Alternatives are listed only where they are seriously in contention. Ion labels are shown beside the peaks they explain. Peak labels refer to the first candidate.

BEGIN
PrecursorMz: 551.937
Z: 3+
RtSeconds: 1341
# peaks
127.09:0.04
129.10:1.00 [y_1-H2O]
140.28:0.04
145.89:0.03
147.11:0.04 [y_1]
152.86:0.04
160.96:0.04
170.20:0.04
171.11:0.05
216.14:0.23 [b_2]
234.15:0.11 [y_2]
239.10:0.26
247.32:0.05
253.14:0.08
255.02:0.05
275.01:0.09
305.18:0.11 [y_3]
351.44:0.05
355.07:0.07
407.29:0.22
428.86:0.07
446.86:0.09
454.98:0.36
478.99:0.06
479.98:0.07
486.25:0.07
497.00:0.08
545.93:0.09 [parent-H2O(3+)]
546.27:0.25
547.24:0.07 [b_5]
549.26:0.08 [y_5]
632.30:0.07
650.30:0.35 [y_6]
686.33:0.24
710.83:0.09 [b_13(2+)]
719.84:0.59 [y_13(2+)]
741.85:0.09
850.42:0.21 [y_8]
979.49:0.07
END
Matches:
1. SKSEDKESLTEDASK (99%)
Intensity explained: 53%
Protein match: Fanconi anemia group D2 protein (FANCD2, Q9BXW9)
Position in protein: 8-22
Taxon: Homo sapiens
Measured neutral mass: 1652.789 Da

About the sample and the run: The sample was sourced from Homo sapiens. Which fragmentation method? HCD.